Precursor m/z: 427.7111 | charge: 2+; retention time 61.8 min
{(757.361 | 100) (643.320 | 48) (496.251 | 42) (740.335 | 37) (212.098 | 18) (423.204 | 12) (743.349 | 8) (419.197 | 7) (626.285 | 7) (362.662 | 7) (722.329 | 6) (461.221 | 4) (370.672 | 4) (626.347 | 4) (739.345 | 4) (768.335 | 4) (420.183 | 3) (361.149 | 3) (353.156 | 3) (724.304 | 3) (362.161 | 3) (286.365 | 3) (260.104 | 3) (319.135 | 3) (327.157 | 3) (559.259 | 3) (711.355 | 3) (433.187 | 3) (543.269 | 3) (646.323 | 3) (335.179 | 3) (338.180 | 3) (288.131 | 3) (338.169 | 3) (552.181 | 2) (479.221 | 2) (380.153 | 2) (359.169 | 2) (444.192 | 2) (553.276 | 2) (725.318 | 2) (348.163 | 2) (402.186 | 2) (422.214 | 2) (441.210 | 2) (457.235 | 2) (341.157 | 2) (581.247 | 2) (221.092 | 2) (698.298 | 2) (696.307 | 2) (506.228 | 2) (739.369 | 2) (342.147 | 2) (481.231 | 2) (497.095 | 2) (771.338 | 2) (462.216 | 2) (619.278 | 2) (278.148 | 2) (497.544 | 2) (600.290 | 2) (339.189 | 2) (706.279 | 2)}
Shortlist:
1. PNFGTYR (95%)
Formula: C39H55N11O11; Error: -0.7 ppm; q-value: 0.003; Neutral mass: 853.408 Da; Specificity: one end was not made by the enzyme; Order taken from the database: G4-T5, Y6-R7
Annotation: y_6 = 757.36, y_5 = 643.32, y_4 = 496.25, y_6-NH3 = 740.34, p-NH3(2+) = 419.20, y_5-NH3 = 626.29, y_6-NH3(2+) = 370.67, y_6-H2O = 739.35, y_2 = 338.18, y_4-NH3 = 479.22, b_3 = 359.17, b_3-H2O = 341.16, b_3-NH3 = 342.15

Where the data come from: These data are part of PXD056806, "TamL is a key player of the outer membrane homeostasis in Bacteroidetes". Species of origin: Flavobacterium johnsoniae. Recorded for this sample: medium: CYE medium. Enzymatic digestion was performed using trypsin. Mass spectrometer: timsTOF Pro.